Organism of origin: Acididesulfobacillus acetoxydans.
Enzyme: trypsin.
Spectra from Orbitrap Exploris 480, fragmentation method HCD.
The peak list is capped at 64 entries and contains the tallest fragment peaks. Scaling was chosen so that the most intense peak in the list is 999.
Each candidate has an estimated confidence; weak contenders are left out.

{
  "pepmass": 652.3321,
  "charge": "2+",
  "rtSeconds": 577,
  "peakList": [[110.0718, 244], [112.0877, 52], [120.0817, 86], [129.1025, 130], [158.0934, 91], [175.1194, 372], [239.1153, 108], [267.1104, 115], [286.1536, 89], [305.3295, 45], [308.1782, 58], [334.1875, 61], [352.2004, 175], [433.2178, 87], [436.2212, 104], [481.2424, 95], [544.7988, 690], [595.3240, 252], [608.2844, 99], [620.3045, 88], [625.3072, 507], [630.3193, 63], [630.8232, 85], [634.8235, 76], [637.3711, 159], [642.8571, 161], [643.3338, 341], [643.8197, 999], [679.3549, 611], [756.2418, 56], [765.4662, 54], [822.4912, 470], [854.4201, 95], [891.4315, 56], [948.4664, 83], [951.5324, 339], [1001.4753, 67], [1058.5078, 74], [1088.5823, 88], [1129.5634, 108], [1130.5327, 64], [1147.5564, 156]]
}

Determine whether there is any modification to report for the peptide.
Modifications to report: none.

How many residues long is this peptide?
Length: 13 residues.

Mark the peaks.
y1 +R = 175.1194, y7 = 679.3549, y9 +PD = 891.4315, y10 +G = 948.4664, y12 +AQ = 1147.5564, b6 = 625.3072, b9 +AGT = 854.4201, b10 +F = 1001.4753, b11 +G = 1058.5078, y1-NH3 = 158.0934, y3-NH3 = 286.1536, y4-NH3 = 433.2178, y12-NH3 = 1130.5327, b6-NH3 = 608.2844, precursor-H2O(2+) = 643.3338, precursor-NH3(2+) = 643.8197, Imm-R-NH3 = 112.0877, Imm-F = 120.0817

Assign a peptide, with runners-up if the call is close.
RAQGPDAGTFGAR, very strong
Probable co-eluting peptide: LTHEGKSYLVR, charge 2, m/z 651.86; its peaks: b3 = 352.2004, b4 = 481.2424, y5 = 637.3711, y6 = 765.4662, y7 = 822.4912, y8 = 951.5324, y9 = 1088.5823